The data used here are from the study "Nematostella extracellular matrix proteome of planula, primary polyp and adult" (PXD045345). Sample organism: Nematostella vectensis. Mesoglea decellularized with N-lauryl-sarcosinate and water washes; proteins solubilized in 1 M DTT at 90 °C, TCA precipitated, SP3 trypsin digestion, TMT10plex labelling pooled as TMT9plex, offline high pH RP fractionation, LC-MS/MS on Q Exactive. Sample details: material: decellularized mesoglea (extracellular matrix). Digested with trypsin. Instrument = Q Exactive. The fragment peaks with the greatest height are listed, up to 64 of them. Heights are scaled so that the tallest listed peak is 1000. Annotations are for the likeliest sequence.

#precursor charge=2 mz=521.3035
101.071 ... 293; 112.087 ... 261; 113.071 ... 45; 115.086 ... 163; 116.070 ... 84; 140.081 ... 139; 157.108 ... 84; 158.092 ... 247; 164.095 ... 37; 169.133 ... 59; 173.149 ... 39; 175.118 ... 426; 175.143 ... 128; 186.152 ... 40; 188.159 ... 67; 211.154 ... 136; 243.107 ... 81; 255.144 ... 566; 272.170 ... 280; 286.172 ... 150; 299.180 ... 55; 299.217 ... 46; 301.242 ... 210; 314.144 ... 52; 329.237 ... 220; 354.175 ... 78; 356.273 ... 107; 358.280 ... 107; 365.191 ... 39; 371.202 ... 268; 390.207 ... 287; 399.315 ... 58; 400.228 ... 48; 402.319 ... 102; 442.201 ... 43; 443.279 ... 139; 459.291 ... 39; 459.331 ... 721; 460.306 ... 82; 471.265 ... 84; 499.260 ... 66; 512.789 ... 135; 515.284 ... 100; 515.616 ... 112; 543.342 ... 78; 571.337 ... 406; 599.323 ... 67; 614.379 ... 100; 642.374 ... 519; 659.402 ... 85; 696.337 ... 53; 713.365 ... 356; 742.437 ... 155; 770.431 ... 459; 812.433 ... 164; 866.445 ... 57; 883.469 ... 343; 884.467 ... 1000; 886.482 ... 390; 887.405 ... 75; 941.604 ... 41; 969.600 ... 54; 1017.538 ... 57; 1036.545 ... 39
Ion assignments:
175.118	y1+ +R
272.170	y2+ +P
400.228	y3+ +Q
471.265	y4+ +A
599.323	y5+ +Q
713.365	y6+ +N
329.237	b1+ +[TMT6plex]-V
443.279	b2+ +N
571.337	b3+ +Q
642.374	b4+ +A
770.431	b5+ +Q
157.108	y1-H2O+
158.092	y1-NH3+
255.144	y2-NH3+
696.337	y6-NH3+
301.242	a1+
543.342	a3+
614.379	a4+
742.437	a5+
512.789	p-NH3++
314.144	int NQA
442.201	int NQAQ
101.071	Q immonium
112.087	R-NH3 immonium
Possible identities:
1. [TMT6plex]-VNQAQPR: firm, 99%
Precursor error: -0.5 ppm; Bond coverage: 6 of 6; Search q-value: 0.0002; Residues whose order the peaks leave open: none